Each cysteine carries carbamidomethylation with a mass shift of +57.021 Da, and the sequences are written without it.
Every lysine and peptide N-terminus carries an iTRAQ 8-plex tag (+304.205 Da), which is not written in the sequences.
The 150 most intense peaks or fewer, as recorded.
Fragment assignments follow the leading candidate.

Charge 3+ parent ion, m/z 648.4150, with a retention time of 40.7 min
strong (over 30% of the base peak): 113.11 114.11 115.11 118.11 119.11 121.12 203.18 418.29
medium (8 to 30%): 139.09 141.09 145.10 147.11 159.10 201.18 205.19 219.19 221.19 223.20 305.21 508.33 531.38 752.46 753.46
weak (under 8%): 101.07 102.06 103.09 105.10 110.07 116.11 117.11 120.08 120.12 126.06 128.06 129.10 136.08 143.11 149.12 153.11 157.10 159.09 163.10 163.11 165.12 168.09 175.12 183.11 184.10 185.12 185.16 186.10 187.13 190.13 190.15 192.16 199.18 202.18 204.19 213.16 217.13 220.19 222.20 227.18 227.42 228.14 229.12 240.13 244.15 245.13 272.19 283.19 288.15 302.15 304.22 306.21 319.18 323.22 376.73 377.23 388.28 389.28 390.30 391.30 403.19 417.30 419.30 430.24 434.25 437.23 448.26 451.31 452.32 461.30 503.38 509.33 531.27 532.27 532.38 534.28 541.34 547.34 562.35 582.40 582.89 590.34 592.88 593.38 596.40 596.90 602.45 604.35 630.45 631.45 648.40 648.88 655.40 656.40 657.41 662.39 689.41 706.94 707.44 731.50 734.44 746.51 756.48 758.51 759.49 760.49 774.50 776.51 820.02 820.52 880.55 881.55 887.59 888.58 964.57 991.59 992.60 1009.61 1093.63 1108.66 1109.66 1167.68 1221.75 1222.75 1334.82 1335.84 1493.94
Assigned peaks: 451.31: y1, 508.33: y2, 655.40: y3, 752.46: y4, 376.73: y4++, 592.88: y5++, 706.94: y7++, 418.29: b1, 531.38: b2, 630.45: b3, 759.49: b4, 596.40: b5++, 734.44: y4-H2O, 390.30: a1, 503.38: a2, 602.45: a3, 774.50: internal IVEK, 102.06: imm E, 305.21: cleaved tag, 113.11: reporter ion, 114.11: reporter ion, 115.11: reporter ion, 116.11: reporter ion, 117.11: reporter ion, 118.11: reporter ion, 119.11: reporter ion, 120.12: reporter ion, 121.12: reporter ion, 306.21: cleaved tag M+1, 377.23: y4++ M+1, 391.30: a1 M+1, 419.30: b1 M+1, 452.32: y1 M+1, 532.38: b2 M+1, 593.38: y5++ M+1, 596.90: b5++ M+1, 631.45: b3 M+1, 656.40: y3 M+1, 657.41: y3 M+2, 707.44: y7++ M+1, 753.46: y4 M+1, 760.49: b4 M+1
Top candidate: IIVEKPFGK [near certain]
Modified residues: only the fixed ones
Calculated mass: 1942.2383 Da
Matched intensity: 65%
Backbone bonds with an ion: 8 of 8
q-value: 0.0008
From protein: Glucose-6-phosphate 1-dehydrogenase (G6PD, A0A452ENU2)
Species: Capra hircus
Neutral mass: 1942.223 Da

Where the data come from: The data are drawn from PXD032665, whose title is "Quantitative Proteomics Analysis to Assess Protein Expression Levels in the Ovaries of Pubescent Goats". The sample was taken from Capra hircus. The sample: strain: Anhui white goat; material: ovary; itraq mix: prepubertal and pubertal ovaries. Proteolysis: trypsin. The peptides were measured on Q Exactive HF.